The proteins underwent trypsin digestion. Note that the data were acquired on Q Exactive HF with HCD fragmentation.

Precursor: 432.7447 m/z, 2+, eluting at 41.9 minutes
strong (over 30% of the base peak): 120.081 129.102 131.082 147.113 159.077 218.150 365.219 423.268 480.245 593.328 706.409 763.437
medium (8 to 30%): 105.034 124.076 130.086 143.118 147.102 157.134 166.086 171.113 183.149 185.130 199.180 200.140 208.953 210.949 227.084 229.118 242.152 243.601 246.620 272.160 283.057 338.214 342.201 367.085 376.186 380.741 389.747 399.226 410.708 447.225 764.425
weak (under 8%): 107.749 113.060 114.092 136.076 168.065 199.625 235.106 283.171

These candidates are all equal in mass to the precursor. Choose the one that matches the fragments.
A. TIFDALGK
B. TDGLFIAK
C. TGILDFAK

C, i.e. TGILDFAK. b and y ions matched in the spectrum: 2 for A, 3 for B and 9 for C.

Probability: 0.99
Labelled peaks:
y1: 147.113
y2: 218.150
y3: 365.219
y4: 480.245
y5: 593.328
y6: 706.409
y7: 763.437
b2: 159.077
b3: 272.160
y1-H2O: 129.102
y1-NH3: 130.086
y2-H2O: 200.140
a2: 131.082
int GI-CO: 143.118
int GI: 171.113
int LD: 229.118
int ILD: 342.201
int LDF: 376.186
int GILD: 399.226
int LDFA: 447.225
imm F: 120.081